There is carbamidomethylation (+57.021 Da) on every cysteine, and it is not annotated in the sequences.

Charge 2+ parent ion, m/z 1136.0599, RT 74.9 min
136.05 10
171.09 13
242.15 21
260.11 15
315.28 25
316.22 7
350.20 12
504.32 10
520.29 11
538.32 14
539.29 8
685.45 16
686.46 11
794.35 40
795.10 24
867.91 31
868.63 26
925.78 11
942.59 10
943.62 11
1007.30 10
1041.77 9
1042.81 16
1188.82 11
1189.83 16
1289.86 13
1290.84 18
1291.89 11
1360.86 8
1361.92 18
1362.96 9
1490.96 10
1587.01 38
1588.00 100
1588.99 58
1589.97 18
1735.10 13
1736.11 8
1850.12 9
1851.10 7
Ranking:
1. TSAYDFPEATFVTRPCLPAK (prob. 99%)
Formula: C103H155N25O31S
Error: +0.5 ppm
Explained intensity: 39%
Source protein: Doublecortin domain-containing protein (TGME49_256030, A0A125YHL5)
Taxon: Toxoplasma gondii
Measured neutral mass: 2270.105 Da
Residues whose order the peaks leave open: T1-A3, Y4-D5, P7-E8, T13-L17, P18-K20
Peak labels: imm(Y) at 136.05, b2-H2O at 171.09, b3-H2O at 242.15, b3 at 260.11, y3 at 315.28, b5-H2O at 520.29, b5 at 538.32, b6 or y6 at 685.45, y14++ at 794.35, y15++ at 867.91, y8 at 942.59, y9 at 1041.77, y10 at 1188.82, y11 at 1289.86, y12 at 1360.86, y14 at 1587.01

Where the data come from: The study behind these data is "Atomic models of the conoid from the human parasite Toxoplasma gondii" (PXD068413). The biological material was derived from Toxoplasma gondii. Proteolysis: trypsin. Instrument used: Orbitrap Eclipse. Fragments were measured at unit resolution, so match them within 0.5 m/z.